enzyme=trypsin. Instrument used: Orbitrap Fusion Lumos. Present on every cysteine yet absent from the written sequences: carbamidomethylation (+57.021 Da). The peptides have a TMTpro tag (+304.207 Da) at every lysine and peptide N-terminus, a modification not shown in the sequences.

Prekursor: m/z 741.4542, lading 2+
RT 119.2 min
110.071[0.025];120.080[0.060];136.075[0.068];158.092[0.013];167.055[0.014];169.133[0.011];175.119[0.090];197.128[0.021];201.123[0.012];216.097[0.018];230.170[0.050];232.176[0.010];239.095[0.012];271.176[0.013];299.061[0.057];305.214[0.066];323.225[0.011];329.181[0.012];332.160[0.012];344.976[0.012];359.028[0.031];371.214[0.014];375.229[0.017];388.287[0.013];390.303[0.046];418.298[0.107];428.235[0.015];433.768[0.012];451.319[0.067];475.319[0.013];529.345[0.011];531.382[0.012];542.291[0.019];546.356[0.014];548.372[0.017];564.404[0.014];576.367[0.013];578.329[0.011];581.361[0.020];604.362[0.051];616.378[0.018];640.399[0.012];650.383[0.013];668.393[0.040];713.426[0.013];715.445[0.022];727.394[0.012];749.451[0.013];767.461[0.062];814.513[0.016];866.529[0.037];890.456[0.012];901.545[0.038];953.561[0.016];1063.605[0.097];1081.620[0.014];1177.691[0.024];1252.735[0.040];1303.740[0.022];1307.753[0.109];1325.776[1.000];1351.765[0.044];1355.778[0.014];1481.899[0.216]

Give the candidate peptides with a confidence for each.
1) LYSVVSQLIR (0.99)

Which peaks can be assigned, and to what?
175.119: y1+
529.345: y4+
616.378: y5+
715.445: y6+
814.513: y7+
901.545: y8+
418.298: b1+
581.361: b2+
668.393: b3+
767.461: b4+
866.529: b5+
953.561: b6+
1081.620: b7+
158.092: y1-NH3+
271.176: y2-NH3+
650.383: b3-H2O+
749.451: b4-H2O+
1063.605: b7-H2O+
390.303: a1+
640.399: a3+
1481.899: precursor+
329.181: int. SQL
136.075: Imm-Y
305.214: whole tag